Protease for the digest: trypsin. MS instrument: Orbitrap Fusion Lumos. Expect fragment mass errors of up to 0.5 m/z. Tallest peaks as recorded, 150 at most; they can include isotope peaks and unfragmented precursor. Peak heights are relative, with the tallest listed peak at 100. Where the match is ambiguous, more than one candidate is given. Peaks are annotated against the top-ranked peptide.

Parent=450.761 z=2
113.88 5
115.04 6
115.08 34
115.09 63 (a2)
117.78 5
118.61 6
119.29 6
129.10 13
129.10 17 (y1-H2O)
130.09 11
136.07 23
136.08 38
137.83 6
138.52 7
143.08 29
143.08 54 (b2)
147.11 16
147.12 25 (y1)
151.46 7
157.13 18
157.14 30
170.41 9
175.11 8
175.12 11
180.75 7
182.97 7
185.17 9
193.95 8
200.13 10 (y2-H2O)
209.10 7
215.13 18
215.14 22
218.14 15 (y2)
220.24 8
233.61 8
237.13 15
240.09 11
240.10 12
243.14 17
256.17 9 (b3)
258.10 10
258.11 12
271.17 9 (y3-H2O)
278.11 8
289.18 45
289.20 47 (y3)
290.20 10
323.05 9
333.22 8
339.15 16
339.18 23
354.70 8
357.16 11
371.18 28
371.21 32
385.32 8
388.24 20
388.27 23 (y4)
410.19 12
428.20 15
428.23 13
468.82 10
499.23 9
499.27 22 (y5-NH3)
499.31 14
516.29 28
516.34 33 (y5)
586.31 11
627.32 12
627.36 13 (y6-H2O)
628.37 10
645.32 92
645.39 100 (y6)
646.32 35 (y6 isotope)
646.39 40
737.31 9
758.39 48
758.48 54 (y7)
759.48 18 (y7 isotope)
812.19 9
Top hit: AAIEQVAAK (very strong, 99%)
Molecular formula: C39H69N11O13
Calculated mass: 899.5076 Da
Intensity explained: 35%
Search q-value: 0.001
Observed mass: 899.507 Da
Order taken from the database: none